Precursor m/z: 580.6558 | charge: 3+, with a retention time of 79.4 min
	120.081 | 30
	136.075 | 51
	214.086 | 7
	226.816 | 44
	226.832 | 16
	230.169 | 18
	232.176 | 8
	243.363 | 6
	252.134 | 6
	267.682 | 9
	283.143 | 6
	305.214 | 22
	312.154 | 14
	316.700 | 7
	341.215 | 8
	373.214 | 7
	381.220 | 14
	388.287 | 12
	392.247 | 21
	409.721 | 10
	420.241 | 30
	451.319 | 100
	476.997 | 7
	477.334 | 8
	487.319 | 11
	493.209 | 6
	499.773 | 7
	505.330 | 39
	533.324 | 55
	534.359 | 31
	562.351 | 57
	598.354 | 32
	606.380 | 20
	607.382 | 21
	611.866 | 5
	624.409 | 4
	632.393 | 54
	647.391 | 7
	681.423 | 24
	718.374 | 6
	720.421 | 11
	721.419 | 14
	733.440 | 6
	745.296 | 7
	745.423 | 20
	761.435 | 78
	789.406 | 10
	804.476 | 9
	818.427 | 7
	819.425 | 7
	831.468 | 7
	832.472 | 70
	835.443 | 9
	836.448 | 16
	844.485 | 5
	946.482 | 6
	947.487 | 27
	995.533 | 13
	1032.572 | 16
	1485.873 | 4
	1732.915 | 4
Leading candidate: [TMTpro]-DIVEAYFM[Oxidation]K[TMTpro] (confidence 0.99)
Mods: a TMTpro tag on the N-terminus, oxidation on M8 and a TMTpro tag on K9 | Error: -0.3 ppm | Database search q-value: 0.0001 | Species: Bdellovibrio bacteriovorus | Precursor neutral mass: 1738.946 Da
Labelled peaks: 451.32 is y1 | 598.35 is y2 | 745.42 is y3 | 373.21 is y3^2+ | 420.24 is b1 | 533.32 is b2 | 632.39 is b3 | 761.44 is b4 | 832.47 is b5 | 995.53 is b6 | 534.36 is y2-CH4SO | 681.42 is y3-CH4SO | 341.22 is y3-CH4SO^2+ | 844.49 is y4-CH4SO | 392.25 is a1 | 505.33 is a2 | 733.44 is a4 | 804.48 is a5 | 120.08 is Imm-F | 136.08 is Imm-Y | 305.21 is tag ion

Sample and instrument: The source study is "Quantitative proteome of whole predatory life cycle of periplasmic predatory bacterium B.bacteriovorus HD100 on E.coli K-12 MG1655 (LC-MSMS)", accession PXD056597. In terms of species, the sample is from Bdellovibrio bacteriovorus HD100. Sample conditions: strain: HD100 and K-12 MG1655; material: cell pellet; genotype: wild type; medium: Ca/HEPES buffer. Proteins were proteolysed with trypsin. Acquired on Orbitrap Fusion Lumos.